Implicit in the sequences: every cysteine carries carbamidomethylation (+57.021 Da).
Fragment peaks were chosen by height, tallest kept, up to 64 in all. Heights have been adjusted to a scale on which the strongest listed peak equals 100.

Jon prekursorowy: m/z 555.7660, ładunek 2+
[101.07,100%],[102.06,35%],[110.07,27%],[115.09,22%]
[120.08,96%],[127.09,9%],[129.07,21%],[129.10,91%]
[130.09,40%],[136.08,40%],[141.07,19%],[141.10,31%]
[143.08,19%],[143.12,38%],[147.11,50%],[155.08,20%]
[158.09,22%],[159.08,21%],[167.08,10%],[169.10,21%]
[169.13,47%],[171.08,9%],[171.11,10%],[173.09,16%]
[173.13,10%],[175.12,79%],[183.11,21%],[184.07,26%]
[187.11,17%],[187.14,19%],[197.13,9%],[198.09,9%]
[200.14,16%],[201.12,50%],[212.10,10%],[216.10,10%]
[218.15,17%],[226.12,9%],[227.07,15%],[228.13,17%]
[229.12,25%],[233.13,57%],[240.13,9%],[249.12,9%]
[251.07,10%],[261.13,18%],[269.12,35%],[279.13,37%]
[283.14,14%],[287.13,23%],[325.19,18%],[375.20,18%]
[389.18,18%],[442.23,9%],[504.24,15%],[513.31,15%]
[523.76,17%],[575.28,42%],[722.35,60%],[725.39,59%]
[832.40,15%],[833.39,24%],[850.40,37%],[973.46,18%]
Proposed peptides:
1. M[Oxidation]LQFAEAER (almost certain, 99%)
Molecular formula: C47H75N13O16S
Calculated monoisotopic mass: 1109.5175 Da
Precursor mass error: -0.1 ppm
Bonds covered: 6 of 8
Taxon: Chlorella vulgaris
Peak assignments: 175.12 y1, 375.20 y3, 504.24 y4, 575.28 y5, 722.35 y6, 850.40 y7, 261.13 b2, 389.18 b3, 158.09 y1-NH3, 287.13 y2-NH3, 279.13 y5-H2O++, 197.13 b2-CH4SO, 325.19 b3-CH4SO, 233.13 a2, 523.76 precursor-CH4SO++, 101.07 imm. Q, 102.06 imm. E, 120.08 imm. F

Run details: The sample was prepared from Chlorella vulgaris. Experimental condition: material: whole cells; treatment: spark discharge; extract: pellet; time: directly processed. The sample was digested using trypsin. Note that the data were acquired on Q Exactive with HCD fragmentation.